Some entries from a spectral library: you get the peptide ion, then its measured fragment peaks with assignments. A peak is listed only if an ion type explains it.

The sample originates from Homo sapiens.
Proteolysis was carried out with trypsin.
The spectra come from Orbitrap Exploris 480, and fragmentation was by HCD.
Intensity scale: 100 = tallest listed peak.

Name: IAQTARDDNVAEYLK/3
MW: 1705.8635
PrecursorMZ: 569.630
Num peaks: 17
129.102 82 y1-H2O
130.086 36 y1-NH3
136.076 100 immonium Y
147.113 72 y1
157.134 73 a2
185.129 41 b2
260.197 42 y2
423.262 24 y3
552.306 16 y4
623.343 22 y5
647.328 10 y11++
697.849 33 y12++
752.874 12 y13-H2O++
753.370 22 y13-NH3++
761.879 45 y13++
797.398 88 y14++
985.470 11 b9
Match probability: 99%

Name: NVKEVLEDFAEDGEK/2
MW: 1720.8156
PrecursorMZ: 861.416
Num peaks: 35
120.081 13 immonium F
129.103 100 y1-H2O
130.087 8 y1-NH3
147.113 15 y1
186.124 69 a2
214.119 21 b2
228.170 6 int(VK)
258.144 8 y2-H2O
325.187 6 b3-NH3
333.177 26 y3
342.210 6 b3
357.215 9 int(VKE)
448.205 17 y4
453.243 6 b4-H2O
454.230 11 b4-NH3
470.297 6 int(KEVL)
471.256 34 b4
570.322 15 b5
577.243 10 y5
648.283 14 y6
683.408 5 b6
746.347 5 y13-NH3++
754.860 45 y13++
795.352 22 y7
804.388 8 y14++
852.418 6 precursor-H2O++
852.908 9 precursor-NH3++
910.376 25 y8
927.469 6 b8
1039.421 36 y9
1152.507 59 y10
1251.573 51 y11
1362.610 14 y12-H2O
1380.617 62 y12
1508.714 28 y13
Match probability: 99%

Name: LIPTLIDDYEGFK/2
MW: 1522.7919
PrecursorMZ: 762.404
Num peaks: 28
120.081 78 immonium F
129.102 87 y1-H2O
130.086 12 y1-NH3
136.076 43 immonium Y
147.113 27 y1
171.113 61 int(PT-CO)
181.097 44 int(PT-H2O)
183.149 15 int(IP-CO)
187.144 23 int(TL-CO)
197.129 10 int(TL-H2O)
199.108 69 int(PT)
199.180 83 a2
211.144 10 int(IP)
215.139 22 int(TL)
227.175 17 b2
276.171 13 y2-H2O
294.181 49 y2
312.192 36 int(IPT)
351.202 33 y3
480.247 12 y4
643.308 31 y5
649.318 41 y11++
758.332 29 y6
873.362 79 y7
986.444 97 y8
1099.530 100 y9
1200.579 76 y10
1297.629 57 y11
Match probability: 99%